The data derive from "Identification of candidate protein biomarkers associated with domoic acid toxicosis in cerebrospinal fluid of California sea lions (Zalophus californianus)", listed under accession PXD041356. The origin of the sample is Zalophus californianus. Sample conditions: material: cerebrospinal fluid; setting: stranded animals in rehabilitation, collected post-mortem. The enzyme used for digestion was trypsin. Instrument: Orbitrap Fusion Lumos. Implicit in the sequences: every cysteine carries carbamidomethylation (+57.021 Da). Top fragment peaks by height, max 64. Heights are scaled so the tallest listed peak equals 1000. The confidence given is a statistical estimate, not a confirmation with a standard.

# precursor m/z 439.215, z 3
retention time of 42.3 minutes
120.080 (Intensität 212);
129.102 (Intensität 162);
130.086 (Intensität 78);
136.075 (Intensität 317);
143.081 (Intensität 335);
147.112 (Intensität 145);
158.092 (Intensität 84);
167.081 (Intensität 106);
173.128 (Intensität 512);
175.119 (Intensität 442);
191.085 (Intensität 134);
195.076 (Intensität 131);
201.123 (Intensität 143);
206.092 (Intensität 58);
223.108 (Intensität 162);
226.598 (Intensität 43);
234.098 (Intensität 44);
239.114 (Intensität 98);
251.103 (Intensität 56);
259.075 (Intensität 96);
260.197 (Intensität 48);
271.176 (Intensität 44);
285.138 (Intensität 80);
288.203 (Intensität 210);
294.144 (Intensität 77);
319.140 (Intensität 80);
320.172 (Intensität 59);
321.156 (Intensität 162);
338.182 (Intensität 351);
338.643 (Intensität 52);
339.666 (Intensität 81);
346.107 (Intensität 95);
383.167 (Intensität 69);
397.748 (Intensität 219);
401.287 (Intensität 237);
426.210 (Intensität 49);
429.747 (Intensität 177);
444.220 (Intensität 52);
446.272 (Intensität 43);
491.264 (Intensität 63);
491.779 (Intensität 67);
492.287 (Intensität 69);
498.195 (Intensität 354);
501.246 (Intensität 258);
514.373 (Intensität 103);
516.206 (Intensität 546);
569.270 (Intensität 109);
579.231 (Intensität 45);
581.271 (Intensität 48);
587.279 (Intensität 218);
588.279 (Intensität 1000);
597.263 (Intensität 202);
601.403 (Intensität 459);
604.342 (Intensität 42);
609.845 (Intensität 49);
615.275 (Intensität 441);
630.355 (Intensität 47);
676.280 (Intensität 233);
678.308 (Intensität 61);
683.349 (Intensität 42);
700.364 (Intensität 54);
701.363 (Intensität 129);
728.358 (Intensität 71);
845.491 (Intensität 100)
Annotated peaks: [(175.119, "y1"), (338.182, "y2"), (501.246, "y3"), (588.279, "y4"), (701.363, "y5"), (516.206, "b4"), (615.275, "b5"), (728.358, "b6"), (158.092, "y1-NH3"), (320.172, "y2-H2O"), (321.156, "y2-NH3"), (683.349, "y5-H2O"), (383.167, "b3-H2O"), (498.195, "b4-H2O"), (597.263, "b5-H2O"), (587.279, "a5"), (700.364, "a6"), (173.128, "LS-CO internal"), (201.123, "LS internal"), (223.108, "SY-CO internal"), (251.103, "SY internal"), (136.075, "immonium Y")]
What it could be:
#1 EDRDVLSYYR 99%
Modifications: none
Formula: C57H86N16O20
Theoretical neutral mass: 1314.6204 Da
Bonds covered: 6 of 9
Protein: Inositol 1,4,5-trisphosphate receptor (ITPR1, A0A6J2CFP8)
Position in protein: 725-734
Stretches of unproven order: E1-D4